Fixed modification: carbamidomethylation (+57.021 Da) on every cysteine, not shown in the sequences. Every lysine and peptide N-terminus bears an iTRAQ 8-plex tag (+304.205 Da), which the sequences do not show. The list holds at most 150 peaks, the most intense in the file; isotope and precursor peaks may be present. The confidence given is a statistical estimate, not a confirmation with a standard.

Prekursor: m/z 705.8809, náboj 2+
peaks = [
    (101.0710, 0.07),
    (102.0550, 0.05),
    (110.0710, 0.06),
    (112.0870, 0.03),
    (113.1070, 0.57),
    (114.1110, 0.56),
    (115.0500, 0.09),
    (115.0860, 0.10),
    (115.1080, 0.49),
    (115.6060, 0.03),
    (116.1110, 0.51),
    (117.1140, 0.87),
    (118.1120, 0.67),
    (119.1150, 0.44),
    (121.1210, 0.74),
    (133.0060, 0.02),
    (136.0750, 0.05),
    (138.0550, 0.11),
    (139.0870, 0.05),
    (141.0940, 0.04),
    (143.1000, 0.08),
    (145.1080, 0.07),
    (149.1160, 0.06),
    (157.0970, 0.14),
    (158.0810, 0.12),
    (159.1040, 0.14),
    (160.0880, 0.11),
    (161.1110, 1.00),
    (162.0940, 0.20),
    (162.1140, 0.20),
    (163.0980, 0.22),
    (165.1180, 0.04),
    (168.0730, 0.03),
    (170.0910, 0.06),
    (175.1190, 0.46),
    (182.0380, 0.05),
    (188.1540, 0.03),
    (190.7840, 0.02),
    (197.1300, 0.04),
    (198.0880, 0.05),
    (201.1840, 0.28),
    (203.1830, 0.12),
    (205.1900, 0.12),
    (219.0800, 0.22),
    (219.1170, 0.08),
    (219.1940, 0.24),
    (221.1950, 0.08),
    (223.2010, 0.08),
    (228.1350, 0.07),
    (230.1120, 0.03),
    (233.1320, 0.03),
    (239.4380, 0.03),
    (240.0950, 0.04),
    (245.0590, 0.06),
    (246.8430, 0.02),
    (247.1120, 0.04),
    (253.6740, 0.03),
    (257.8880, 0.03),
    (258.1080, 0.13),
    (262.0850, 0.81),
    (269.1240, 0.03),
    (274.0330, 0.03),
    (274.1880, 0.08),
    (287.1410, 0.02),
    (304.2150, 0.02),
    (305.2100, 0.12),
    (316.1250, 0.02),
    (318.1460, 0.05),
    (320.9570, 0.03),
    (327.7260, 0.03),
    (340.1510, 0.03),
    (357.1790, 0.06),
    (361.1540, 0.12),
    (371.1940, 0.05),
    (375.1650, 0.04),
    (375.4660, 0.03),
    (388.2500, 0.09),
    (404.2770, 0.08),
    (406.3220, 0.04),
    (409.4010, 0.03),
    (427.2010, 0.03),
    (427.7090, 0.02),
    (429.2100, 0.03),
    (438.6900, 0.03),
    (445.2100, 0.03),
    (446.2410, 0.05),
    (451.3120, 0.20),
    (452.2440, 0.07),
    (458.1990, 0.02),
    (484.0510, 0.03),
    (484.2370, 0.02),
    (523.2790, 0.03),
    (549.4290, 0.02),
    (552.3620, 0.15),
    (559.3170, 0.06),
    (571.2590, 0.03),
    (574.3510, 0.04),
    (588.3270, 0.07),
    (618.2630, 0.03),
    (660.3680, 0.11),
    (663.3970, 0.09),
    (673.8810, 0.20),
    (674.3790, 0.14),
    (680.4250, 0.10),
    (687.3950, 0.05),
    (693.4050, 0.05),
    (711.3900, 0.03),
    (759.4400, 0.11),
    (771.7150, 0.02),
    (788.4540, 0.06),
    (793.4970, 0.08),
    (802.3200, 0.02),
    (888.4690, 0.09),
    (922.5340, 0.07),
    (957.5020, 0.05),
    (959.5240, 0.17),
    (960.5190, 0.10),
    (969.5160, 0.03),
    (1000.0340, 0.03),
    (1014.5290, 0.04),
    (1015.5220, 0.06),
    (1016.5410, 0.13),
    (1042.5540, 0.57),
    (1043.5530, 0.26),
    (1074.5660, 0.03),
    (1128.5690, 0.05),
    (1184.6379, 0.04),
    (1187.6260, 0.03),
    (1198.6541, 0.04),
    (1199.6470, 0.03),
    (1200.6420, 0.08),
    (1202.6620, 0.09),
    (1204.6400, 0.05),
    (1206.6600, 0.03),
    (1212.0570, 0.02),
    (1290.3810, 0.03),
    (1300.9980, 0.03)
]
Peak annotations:
imm. E: 102.0550
imm. R-NH3: 112.0870
reporter: 113.1070
reporter: 114.1110
reporter: 115.1080
reporter: 116.1110
reporter: 117.1140
reporter: 118.1120
reporter: 119.1150
reporter: 121.1210
y1: 175.1190
whole tag: 305.2100
y4-NH3: 429.2100
y4: 446.2410
b1: 452.2440
b2: 523.2790
y5: 559.3170
b3-CH4SO: 588.3270
y6: 660.3680
precursor-CH4SO 2+: 673.8810
precursor-CH4SO 2+ isotope: 674.3790
b4-CH4SO: 687.3950
y7: 759.4400
y8: 888.4690
y9: 959.5240
y9 isotope: 960.5190
Potential peptides:
- M(ox)AEVTIAAQ(deam)R (confidence 80%)
Measured neutral mass: 1409.747 Da

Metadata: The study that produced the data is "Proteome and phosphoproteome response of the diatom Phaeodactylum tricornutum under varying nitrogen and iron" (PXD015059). Source species: Phaeodactylum tricornutum. Sample conditions: material: cells. Digest: trypsin. Data acquired on LTQ Orbitrap Velos.